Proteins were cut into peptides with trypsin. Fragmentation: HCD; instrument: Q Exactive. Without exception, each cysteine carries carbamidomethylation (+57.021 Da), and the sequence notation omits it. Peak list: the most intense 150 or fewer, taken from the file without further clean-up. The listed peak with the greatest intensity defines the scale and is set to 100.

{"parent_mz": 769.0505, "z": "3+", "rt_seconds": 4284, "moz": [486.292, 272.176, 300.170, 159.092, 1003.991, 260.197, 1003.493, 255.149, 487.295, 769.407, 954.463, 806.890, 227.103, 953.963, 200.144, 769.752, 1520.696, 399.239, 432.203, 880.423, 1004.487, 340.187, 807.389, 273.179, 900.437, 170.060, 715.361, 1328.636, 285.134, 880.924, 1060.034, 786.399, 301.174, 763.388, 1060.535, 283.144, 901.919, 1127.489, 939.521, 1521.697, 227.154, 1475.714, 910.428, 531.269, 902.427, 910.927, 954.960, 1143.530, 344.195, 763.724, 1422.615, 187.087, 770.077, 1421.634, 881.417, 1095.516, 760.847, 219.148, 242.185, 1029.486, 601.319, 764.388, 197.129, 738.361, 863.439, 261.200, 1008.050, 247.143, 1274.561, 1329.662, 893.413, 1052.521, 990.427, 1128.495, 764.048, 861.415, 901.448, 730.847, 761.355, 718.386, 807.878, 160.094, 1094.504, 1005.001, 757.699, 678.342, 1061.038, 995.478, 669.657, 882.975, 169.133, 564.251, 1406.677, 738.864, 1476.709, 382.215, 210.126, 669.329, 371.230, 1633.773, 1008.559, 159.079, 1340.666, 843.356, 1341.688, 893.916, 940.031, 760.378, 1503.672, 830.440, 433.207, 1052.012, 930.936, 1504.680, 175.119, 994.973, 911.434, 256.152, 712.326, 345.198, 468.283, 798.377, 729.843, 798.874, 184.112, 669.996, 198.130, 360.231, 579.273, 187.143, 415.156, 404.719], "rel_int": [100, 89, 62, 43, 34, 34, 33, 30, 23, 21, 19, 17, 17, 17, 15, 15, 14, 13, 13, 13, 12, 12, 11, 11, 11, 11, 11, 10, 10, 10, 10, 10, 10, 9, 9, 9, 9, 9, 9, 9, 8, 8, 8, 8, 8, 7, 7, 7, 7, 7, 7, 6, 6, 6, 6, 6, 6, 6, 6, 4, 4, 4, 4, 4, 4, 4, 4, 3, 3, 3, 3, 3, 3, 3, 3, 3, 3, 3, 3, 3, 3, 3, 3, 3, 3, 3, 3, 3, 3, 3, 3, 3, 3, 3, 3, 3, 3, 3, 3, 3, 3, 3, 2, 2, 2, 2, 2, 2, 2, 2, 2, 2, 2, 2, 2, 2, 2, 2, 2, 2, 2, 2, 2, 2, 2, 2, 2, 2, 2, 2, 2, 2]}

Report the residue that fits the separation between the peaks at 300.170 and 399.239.
The spacing of 99.069 matches valine (V), whose residue mass is 99.068.

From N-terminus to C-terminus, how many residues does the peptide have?
It contains 19 residues.

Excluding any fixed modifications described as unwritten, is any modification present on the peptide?
No.

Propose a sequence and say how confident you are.
  WLVFFHFGKNENANDPELK (confident, 99%)

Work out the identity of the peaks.
159.092 imm W | 160.094 imm W M+1 | 219.148 internal VF-28 | 227.103 internal PE | 242.185 y(2)-18 | 247.143 internal VF | 260.197 y(2) | 261.200 y(2) M+1 | 272.176 a(2) | 273.179 a(2) M+1 | 285.134 internal FH | 300.170 b(2) | 301.174 b(2) M+1 | 340.187 internal PEL | 360.231 internal LVF | 371.230 y(3)-18 | 399.239 b(3) | 415.156 internal NAND | 432.203 internal FFH | 433.207 internal FFH M+1 | 468.283 y(4)-18 | 486.292 y(4) | 487.295 y(4) M+1 | 531.269 internal VFFH | 579.273 internal FFHF | 601.319 y(5) | 669.329 y(17)^3 | 715.361 y(6) | 729.843 y(13)-17^2 | 738.361 y(13)^2 | 738.864 y(13)^2 M+1 | 760.378 b(12)^2 | 786.399 y(7) | 798.377 y(14)-17^2 | 798.874 y(14)-17^2 M+1 | 806.890 y(14)^2 | 807.389 y(14)^2 M+1 | 830.440 b(6) | 880.423 y(15)^2 | 880.924 y(15)^2 M+1 | 900.437 y(8) | 901.448 y(8) M+1 | 901.919 b(15)-17^2 | 902.427 b(15)-17^2 M+1 | 910.428 b(15)^2 | 910.927 b(15)^2 M+1 | 911.434 b(15)^2 M+2 | 953.963 y(16)^2 | 954.463 y(16)^2 M+1 | 954.960 y(16)^2 M+2 | 994.973 y(17)-17^2 | 995.478 y(17)-17^2 M+1 | 1003.493 y(17)^2 | 1003.991 y(17)^2 M+1 | 1004.487 y(17)^2 M+2 | 1029.486 y(9) | 1060.034 y(18)^2 | 1060.535 y(18)^2 M+1 | 1061.038 y(18)^2 M+2 | 1143.530 y(10) | 1328.636 y(12) | 1475.714 y(13) | 1476.709 y(13) M+1